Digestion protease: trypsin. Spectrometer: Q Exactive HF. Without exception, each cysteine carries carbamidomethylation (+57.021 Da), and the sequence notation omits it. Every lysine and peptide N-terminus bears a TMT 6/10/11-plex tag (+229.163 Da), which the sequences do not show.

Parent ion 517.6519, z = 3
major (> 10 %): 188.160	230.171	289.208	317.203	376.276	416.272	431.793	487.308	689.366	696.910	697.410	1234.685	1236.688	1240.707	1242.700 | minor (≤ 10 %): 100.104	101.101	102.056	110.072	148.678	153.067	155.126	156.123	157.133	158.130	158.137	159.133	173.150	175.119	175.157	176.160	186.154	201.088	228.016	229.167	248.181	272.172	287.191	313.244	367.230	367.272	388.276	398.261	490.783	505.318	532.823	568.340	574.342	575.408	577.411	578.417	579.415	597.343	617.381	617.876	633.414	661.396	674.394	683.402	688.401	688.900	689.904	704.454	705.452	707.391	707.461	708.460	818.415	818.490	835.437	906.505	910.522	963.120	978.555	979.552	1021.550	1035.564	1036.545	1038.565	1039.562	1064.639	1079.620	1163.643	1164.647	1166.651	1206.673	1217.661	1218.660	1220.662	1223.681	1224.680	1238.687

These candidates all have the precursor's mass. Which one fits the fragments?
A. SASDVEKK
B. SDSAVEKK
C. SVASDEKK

SVASDEKK, choice C. Count the b and y ions that match: 7 for A, 7 for B and 13 for C.

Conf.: very strong, 99%
Interpreted peaks: 102.056 [immonium E] | 230.171 [whole tag] | 289.208 [a1] | 317.203 [b1] | 367.272 [y2^2+] | 376.276 [y1] | 388.276 [a2] | 398.261 [b2-H2O] | 416.272 [b2] | 431.793 [y3^2+] | 487.308 [b3] | 532.823 [y5^2+] | 568.340 [y6^2+] | 574.342 [b4] | 617.876 [y7^2+] | 689.366 [b5] | 818.415 [b6] | 1064.639 [y5]